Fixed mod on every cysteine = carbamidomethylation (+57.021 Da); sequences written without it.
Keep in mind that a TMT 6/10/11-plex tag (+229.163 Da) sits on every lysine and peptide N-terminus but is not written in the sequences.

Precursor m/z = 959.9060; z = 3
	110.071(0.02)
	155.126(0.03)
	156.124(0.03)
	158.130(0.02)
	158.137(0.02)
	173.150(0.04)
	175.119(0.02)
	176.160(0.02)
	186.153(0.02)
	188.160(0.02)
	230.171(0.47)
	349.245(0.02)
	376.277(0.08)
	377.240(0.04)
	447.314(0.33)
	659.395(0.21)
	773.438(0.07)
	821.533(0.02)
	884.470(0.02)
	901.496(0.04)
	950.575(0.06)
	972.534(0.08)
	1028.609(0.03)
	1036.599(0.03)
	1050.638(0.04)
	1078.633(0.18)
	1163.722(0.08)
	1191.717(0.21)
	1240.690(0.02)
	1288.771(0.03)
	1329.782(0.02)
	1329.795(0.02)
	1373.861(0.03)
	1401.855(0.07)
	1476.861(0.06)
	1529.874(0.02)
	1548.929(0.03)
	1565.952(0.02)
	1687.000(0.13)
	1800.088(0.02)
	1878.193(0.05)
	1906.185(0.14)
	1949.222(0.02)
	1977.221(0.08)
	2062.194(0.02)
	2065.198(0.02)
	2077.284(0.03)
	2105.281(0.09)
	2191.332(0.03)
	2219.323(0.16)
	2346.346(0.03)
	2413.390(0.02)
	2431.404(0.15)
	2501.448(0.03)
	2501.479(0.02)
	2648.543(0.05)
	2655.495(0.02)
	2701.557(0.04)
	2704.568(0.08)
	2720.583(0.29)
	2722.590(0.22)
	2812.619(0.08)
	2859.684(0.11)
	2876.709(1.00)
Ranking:
#1 FSKEQLPIFKAQNPDAK, 99%
Chemical formula: C122[13C]16H221N27[15N]4O34
Mass error: +0.9 ppm
Intensity explained: 57%
Bond coverage: 14 of 16
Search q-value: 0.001
Source protein: Transcription factor A, mitochondrial (TFAM, Q00059)
Residues the ladder does not order: S2-K3, P14-D15
Interpreted peaks: 230.171 cleaved tag | 447.314 y2 | 1191.717 b6 | 659.395 y4 | 1078.633 b5 | 2219.323 b13 | 2431.404 b15 | 1906.185 b10 | 1687.000 y11 | 2105.281 b12 | 376.277 y1 | 1977.221 b11 | 972.534 y7 | 1163.722 a6 | 773.438 y5 | 1401.855 b8 | 950.575 b4 | 1476.861 y9 | 1878.193 a10 | 1050.638 a5 | 377.240 b1 | 901.496 y6 | 1548.929 b9 | 1288.771 b7 | 1373.861 a8 | 2191.332 a13 | 2077.284 a12 | 1329.795 y8 | 2501.479 y16 | 821.533 b3 | 349.245 a1 | 1949.222 a11 | 1800.088 y12 | 2413.390 b15-H2O | 884.470 y6-NH3

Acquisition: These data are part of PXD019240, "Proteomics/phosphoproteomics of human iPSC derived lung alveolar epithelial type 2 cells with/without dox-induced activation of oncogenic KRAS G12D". Species of origin: Homo sapiens. Sample details: strain: iPSC line with NKX2-1 GFP and SFTPC tdTomato reporters; material: iPSC-derived alveolar epithelial type 2 cells; genotype: doxycycline-inducible KRAS G12D in AAVS1; extract: whole proteome; tmt mix: doxycycline vs vehicle. enzyme=trypsin. Mass spectrometer used: Q Exactive HF-X. Fragment peaks have been charge-reduced to 1+ wherever their charge could be determined.